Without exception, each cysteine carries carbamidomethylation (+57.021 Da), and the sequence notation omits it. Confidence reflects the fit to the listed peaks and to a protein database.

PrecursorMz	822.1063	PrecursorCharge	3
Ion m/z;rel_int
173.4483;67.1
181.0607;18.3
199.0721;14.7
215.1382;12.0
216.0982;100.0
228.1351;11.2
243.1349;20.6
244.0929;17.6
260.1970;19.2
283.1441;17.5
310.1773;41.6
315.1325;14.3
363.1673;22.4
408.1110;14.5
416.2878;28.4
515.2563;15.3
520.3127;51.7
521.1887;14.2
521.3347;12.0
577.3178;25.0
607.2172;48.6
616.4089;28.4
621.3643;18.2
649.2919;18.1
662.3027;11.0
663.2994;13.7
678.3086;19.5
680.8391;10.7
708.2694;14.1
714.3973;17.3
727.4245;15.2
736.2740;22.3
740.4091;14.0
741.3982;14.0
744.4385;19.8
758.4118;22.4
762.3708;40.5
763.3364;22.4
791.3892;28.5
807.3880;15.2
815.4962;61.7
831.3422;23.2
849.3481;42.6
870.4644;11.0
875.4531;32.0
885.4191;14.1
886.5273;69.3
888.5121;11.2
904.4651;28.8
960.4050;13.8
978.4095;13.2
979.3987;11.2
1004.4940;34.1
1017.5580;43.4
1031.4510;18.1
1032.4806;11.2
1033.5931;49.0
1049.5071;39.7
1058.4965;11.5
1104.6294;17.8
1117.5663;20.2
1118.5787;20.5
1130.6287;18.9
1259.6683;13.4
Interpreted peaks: {"260.1970": "y2", "416.2878": "y4", "616.4089": "y6", "815.4962": "y8", "886.5273": "y9", "1033.5931": "y10", "1104.6294": "y11", "649.2919": "b5", "762.3708": "b6", "875.4531": "b7", "1004.4940": "b8", "1117.5663": "b9", "680.8391": "b11++", "727.4245": "y7-NH3", "521.1887": "int. DM(diox)EL", "1118.5787": "b9 13C"}
Sequences that fit: {"LKDM(diox)ELIELNEAFAAQSLGVIK": "fairly high, 85%", "none of these": "very low, 15%"}
Elemental formula: C109H182N26O36S | Theoretical neutral mass: 2463.2931 Da | Mass error: +1.6 ppm | Bonds covered: 12 of 21 | Source protein: Acetyl-CoA C-acetyltransferase (atoB, D5RE94) | Protein's organism: Fusobacterium nucleatum | Neutral mass: 2463.297 Da | Order not shown by the fragments: L1-E5, N10-E11, A15-Q16, S17-L18, G19-V20, I21-K22

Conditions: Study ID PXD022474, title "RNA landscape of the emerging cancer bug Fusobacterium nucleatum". Sample organism: Fusobacterium nucleatum subsp. nucleatum ATCC 23726. Experimental condition: strain: ATCC 23726. Protease: trypsin. The peptide ions were fragmented by HCD; the mass spectrometer was Orbitrap Fusion.